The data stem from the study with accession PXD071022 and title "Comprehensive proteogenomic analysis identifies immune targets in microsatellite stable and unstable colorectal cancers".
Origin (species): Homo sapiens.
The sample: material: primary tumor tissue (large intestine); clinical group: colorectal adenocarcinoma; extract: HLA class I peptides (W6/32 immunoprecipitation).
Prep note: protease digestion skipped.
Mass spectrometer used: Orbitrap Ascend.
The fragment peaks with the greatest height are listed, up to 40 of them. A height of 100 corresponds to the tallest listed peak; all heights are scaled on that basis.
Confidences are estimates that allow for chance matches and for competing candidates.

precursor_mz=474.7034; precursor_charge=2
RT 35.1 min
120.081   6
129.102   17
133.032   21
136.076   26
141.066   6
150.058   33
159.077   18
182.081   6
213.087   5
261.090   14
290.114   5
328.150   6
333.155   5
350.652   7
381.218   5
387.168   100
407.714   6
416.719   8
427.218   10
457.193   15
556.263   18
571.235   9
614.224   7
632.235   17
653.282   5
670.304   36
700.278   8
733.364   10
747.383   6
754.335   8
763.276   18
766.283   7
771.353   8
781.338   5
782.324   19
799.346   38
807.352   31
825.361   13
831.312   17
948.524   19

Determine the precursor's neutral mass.
947.392 Da, calculated as (m/z − 1.00728) × 2.

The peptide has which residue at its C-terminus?
M (methionine).

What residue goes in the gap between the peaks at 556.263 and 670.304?
The observed gap, 114.041, agrees with the residue mass of asparagine (N), 114.043.

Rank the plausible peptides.
1. VPTEENEM (confidence 0.95)

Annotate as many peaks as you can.
m/z 799.346: b7
m/z 670.304: b6
m/z 150.058: y1
m/z 782.324: b7-NH3
m/z 556.263: b5
m/z 831.312: y7-H2O
m/z 457.193: internal PTEE
m/z 261.090: y2-H2O
m/z 427.218: b4
m/z 571.235: internal PTEEN
m/z 700.278: internal PTEENE
m/z 771.353: a7
m/z 328.150: internal PTE
m/z 781.338: b7-H2O
m/z 653.282: b6-NH3